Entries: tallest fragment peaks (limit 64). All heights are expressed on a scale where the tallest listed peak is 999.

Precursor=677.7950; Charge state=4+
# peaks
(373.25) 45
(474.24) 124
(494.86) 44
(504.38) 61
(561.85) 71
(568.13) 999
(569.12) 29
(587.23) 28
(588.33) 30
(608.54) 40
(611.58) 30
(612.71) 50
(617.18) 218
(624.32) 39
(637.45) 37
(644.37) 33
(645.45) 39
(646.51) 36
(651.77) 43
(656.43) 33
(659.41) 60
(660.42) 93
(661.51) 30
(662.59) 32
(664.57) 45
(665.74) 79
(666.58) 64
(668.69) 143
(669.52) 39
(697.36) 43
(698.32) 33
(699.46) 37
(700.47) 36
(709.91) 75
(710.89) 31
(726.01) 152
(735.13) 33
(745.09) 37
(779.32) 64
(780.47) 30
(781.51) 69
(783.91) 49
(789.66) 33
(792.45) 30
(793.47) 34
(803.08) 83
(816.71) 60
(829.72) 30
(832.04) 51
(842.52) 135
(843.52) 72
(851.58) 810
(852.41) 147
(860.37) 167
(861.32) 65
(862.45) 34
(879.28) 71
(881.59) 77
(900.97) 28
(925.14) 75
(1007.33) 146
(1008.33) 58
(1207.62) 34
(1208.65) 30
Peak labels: 644.37 [y6], 709.91 [y13^2], 803.08 [y15^2 +DA], 851.58 [y16^2 +P], 568.13 [y16^3], 617.18 [y17^3 +F], 726.01 [y19^3 +YY], 697.36 [b5], 860.37 [b6 +Y], 1007.33 [b7 +F], 842.52 [y8-NH3 or y16-H2O^2], 861.32 [b6 13C], 1008.33 [b7 13C]
Leading candidate: EMLC(+57.02)YYFPDASNNDEKSPVSEGR 0.99
Modified residues: carbamidomethylation on C4 | Formula: C115H170N30O42S2 | Calculated mass: 2707.1530 Da | Precursor error: -0.8 ppm | Share of listed intensity explained: 54% | Residues whose order the peaks leave open: E1-C4, D9-A10, S11-S17, P18-R23

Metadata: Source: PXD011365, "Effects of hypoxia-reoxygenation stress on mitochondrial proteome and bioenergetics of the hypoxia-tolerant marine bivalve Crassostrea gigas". The sample was prepared from Magallana gigas. Sample details: material: gill mitochondria; extract: phosphoprotein-enriched mitochondrial proteins. The enzyme used for digestion was trypsin. Low-resolution MS/MS; allow 0.5 m/z on fragment masses.